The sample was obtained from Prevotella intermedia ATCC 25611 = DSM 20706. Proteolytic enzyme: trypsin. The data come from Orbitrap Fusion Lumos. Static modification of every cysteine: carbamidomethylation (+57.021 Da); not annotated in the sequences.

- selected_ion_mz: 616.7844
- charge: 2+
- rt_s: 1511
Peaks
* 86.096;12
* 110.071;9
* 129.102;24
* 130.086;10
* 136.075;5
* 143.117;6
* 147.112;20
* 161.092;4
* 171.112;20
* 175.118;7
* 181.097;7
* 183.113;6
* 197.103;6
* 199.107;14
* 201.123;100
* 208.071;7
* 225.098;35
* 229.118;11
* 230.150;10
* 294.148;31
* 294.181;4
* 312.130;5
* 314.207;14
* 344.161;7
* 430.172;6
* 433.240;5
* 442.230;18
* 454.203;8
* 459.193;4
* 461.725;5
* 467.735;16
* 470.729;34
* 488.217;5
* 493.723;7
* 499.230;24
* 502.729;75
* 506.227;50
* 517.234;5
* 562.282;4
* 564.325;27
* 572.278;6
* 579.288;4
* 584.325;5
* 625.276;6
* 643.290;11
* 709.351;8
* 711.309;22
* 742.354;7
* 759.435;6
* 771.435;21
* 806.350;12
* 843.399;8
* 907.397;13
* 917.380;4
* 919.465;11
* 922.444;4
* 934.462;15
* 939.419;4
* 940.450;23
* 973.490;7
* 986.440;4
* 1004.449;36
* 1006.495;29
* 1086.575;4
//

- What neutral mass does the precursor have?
  From (m/z − 1.00728) × 2 we get 1231.554 Da.

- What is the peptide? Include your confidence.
  DLPTYHPDM(ox)K (very strong, 99%)

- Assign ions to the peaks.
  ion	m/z
a2	201.123
y8^2+	502.729
y4	506.227
y8	1004.449
y8-CH4SO^2+	470.729
y2	294.148
int. PTYH	499.230
y1-H2O	129.102
y8-CH4SO	940.450
int. PTYHPD	711.309
int. PT-CO	171.112
y1	147.112
y4-CH4SO	442.230
int. PT	199.107
y7	907.397
immonium L/I	86.096
y6	806.350
b2	229.118
y5	643.290
y1-NH3	130.086
y2-CH4SO	230.150
immonium H	110.071
y7-CH4SO	843.399
y7^2+	454.203
y8-H2O^2+	493.723
y6-CH4SO	742.354
int. PT-H2O	181.097
y5-H2O	625.276
y4-H2O	488.217
immonium Y	136.075
y8-H2O	986.440
y5-CH4SO	579.288
b8	939.419
Probable second peptide in the scan: SHSCGLEATLR, 2+, precursor 615.79. Ions: y1 175.118, b2 225.098, b3 312.130, y7 759.435, y8 919.465, y9 1006.495